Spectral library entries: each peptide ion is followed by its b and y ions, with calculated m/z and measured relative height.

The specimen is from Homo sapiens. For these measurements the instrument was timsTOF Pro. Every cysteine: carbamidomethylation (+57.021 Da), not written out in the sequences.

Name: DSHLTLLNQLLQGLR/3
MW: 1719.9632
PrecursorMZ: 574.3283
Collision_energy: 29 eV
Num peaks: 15
340.13 66 b3
345.22 100 y3
453.21 6 b4
473.28 69 y4
554.26 62 b5
568.31 63 b10^2
586.37 38 y5
667.34 38 b6
699.45 41 y6
717.39 46 b13^2
780.43 79 b7
827.51 70 y7
941.55 41 y8
1022.53 52 b9
1135.61 50 b10

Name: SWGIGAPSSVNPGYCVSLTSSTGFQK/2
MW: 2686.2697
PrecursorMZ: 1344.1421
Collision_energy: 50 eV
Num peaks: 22
422.24 61 y3
444.22 49 b4
501.25 49 b5
572.28 100 b6
580.31 31 y5
667.34 99 y6
669.34 39 b7
754.37 65 y7
756.37 56 b8
843.40 21 b9
855.42 60 y8
942.47 81 b10
968.50 38 y9
1055.54 56 y10
1056.51 36 b11
1153.56 46 b12
1154.61 44 y11
1210.59 33 b13
1314.64 21 y12
1534.72 65 y14
1631.77 26 y15
1632.75 38 b16

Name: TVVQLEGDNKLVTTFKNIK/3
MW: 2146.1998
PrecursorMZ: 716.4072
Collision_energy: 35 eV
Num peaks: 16
502.33 63 y4
541.33 49 b5
542.79 66 b10^2
649.40 60 y5
653.40 44 y11^2
739.42 100 y13^2
750.45 77 y6
803.94 49 y14^2
851.50 42 y7
860.49 26 y15^2
924.51 58 y16^2
950.57 55 y8
974.05 76 y17^2
1063.65 65 y9
1084.56 39 b10
1477.84 6 y13

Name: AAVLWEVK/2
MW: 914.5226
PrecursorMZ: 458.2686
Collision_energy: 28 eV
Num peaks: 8
242.15 39 b3
246.18 35 y2
355.23 31 b4
375.22 49 y3
561.30 79 y4
674.39 100 y5
773.46 64 y6
844.49 29 y7

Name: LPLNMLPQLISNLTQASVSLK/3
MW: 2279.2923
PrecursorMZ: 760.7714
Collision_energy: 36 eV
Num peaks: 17
347.23 83 y3
417.24 100 y8^2
438.27 29 b4
533.33 30 y5
569.31 39 b5
574.32 49 y11^2
604.37 85 y6
682.40 56 b6
732.43 58 y7
833.47 37 y8
907.51 40 b8
946.56 44 y9
1020.59 37 b9
1060.60 20 y10
1133.68 39 b10
1147.63 51 y11
1260.72 26 y12

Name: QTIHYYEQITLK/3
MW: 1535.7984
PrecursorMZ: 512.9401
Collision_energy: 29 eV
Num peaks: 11
343.20 5 b3
361.24 73 y3
474.33 60 y4
480.26 76 b4
597.81 83 y9^2
602.39 100 y5
643.32 28 b5
654.35 61 y10^2
731.43 99 y6
894.49 41 y7
1057.56 36 y8

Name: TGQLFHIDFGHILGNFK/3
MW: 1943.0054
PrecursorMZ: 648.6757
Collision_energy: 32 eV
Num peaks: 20
399.22 44 b7^2
408.22 39 y3
414.74 100 y7^2
465.25 54 y4
578.33 81 y5
627.31 31 b11^2
630.84 89 y11^2
684.35 79 b6
691.41 70 y6
699.37 92 y12^2
772.90 78 y13^2
825.92 91 b15^2
828.47 76 y7
829.45 42 y14^2
885.49 23 y8
893.48 86 y15^2
912.46 47 b8
921.99 49 y16^2
1032.56 38 y9
1260.67 54 y11

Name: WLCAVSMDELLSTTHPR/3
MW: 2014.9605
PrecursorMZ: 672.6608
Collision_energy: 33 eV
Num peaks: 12
272.17 100 y2
510.28 88 y4
531.24 74 b4
611.33 42 y5
630.31 32 b5
698.36 76 y6
717.34 94 b6
743.37 94 y13^2
811.44 49 y7
1092.45 59 b9
1168.60 53 y10
1386.67 63 y12

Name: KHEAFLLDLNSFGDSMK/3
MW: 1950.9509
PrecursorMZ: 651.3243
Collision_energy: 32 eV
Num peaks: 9
477.76 100 b8^2
537.23 81 y5
684.30 80 y6
726.39 63 b6
837.91 84 b15^2
954.50 67 b8
998.46 42 y9
1113.49 61 y10
1339.66 46 y12

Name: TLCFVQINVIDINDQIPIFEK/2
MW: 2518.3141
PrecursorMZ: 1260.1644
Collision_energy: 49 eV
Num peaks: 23
375.17 17 b3
423.22 39 y3
522.24 47 b4
536.31 17 y4
621.31 38 b5
633.36 100 y5
746.44 38 y6
749.37 33 b6
862.45 40 b7
874.50 21 y7
976.49 29 b8
989.53 16 y8
1075.56 19 b9
1103.57 43 y9
1188.64 30 b10
1216.66 24 y10
1303.67 27 b11
1331.68 28 y11
1416.76 14 b12
1444.77 19 y12
1530.80 23 b13
1645.83 15 b14
1657.88 24 y14

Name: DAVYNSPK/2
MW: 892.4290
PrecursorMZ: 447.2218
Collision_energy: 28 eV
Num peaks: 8
244.17 100 y2
286.14 43 b3
331.20 51 y3
445.24 55 y4
449.20 32 b4
608.30 37 y5
650.28 34 b6
707.37 55 y6

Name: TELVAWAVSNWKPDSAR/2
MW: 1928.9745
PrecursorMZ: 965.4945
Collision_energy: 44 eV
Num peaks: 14
231.10 21 b2
344.18 50 b3
443.25 36 b4
514.29 34 b5
545.27 100 y5
673.36 42 y6
700.37 23 b6
771.40 20 b7
870.47 41 b8
973.48 21 y8
1060.52 17 y9
1159.59 14 y10
1416.70 36 y12
1487.74 15 y13

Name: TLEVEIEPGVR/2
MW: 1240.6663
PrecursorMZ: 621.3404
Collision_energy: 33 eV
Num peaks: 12
215.14 28 b2
344.18 45 b3
428.26 79 y4
443.25 10 b4
557.30 65 y5
572.29 18 b5
670.39 100 y6
685.38 15 b6
799.43 75 y7
814.42 16 b7
898.50 54 y8
1027.54 21 y9

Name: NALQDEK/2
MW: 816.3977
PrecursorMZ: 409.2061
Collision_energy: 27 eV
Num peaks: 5
299.17 56 b3
391.18 33 y3
519.24 60 y4
632.33 100 y5
703.36 55 y6